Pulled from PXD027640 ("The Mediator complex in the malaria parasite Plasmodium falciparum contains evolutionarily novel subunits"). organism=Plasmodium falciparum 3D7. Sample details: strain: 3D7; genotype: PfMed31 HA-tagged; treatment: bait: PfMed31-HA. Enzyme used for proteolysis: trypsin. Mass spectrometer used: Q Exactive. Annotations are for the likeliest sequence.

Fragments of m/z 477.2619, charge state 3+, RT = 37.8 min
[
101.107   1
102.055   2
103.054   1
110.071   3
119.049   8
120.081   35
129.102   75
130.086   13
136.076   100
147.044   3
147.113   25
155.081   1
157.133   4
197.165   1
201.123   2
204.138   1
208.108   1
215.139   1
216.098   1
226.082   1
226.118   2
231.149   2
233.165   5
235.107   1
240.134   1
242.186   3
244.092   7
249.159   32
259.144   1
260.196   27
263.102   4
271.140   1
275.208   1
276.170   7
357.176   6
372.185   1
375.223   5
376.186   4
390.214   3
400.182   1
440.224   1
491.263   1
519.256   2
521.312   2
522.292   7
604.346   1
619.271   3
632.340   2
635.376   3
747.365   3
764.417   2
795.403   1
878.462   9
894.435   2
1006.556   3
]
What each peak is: 101.107 = K immonium, 102.055 = E immonium, 120.081 = F immonium, 129.102 = y1-H2O, 130.086 = y1-NH3, 136.076 = Y immonium, 147.113 = y1, 216.098 = internal-NE-CO, 226.082 = internal-NE-H2O, 235.107 = internal-FD-CO, 242.186 = y2-H2O, 244.092 = internal-NE, 249.159 = a2, 259.144 = b2-H2O, 260.196 = y2, 263.102 = internal-FD, 276.170 = internal-FK, 357.176 = internal-NEL, 372.185 = internal-KNE, 375.223 = y3, 376.186 = internal-LFD, 390.214 = internal-FKN, 519.256 = internal-FKNE, 522.292 = y4, 635.376 = y5, 764.417 = y6, 795.403 = b6, 878.462 = y7, 1006.556 = y8
Top hit: YIFKNELFDIK, probability 99%
Modified residues: none
Chemical formula: C70H104N14O18
Calculated monoisotopic mass: 1428.7653 Da
Precursor error: -1.0 ppm
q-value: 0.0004
Source protein: Exoribonuclease, putative (PF3D7_1337300, A0A5K1K8K9)
Position in protein: 72-82
Order taken from the database: Y1-F3